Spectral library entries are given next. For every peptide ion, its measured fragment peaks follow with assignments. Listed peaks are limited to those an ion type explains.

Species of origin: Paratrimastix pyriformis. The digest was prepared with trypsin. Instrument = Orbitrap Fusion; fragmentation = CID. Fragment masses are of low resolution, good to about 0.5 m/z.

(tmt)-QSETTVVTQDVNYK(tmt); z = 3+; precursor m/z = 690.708
  {376.30, 44} "y1"
  {377.35, 8} "y1 M+1"
  {438.38, 12} "b6^2+"
  {487.94, 31} "b7^2+"
  {529.54, 20} "b8-H2O^2+"
  {538.33, 21} "b8^2+"
  {539.26, 51} "y2"
  {548.99, 15} "y7^2+"
  {636.34, 13} "y3-NH3"
  {637.35, 6} "y3-NH3 M+1"
  {653.31, 63} "y3"
  {654.35, 23} "y3 M+1"
  {659.98, 32} "b10^2+"
  {675.24, 8} "b4"
  {709.65, 29} "b11^2+"
  {752.42, 15} "y4"
  {753.57, 9} "y4 M+1"
  {766.50, 6} "b12^2+"
  {776.28, 7} "b5"
  {848.31, 100} "b13^2+"
  {850.35, 8} "y5-NH3"
  {867.51, 18} "y5"
  {868.59, 12} "y5 M+1"
  {875.46, 37} "b6"
  {876.60, 26} "b6 M+1"
  {974.63, 44} "b7"
  {975.64, 28} "b7 M+1"
  {1075.61, 6} "b8"
  {1096.60, 6} "y7"
Confidence: secure, 99%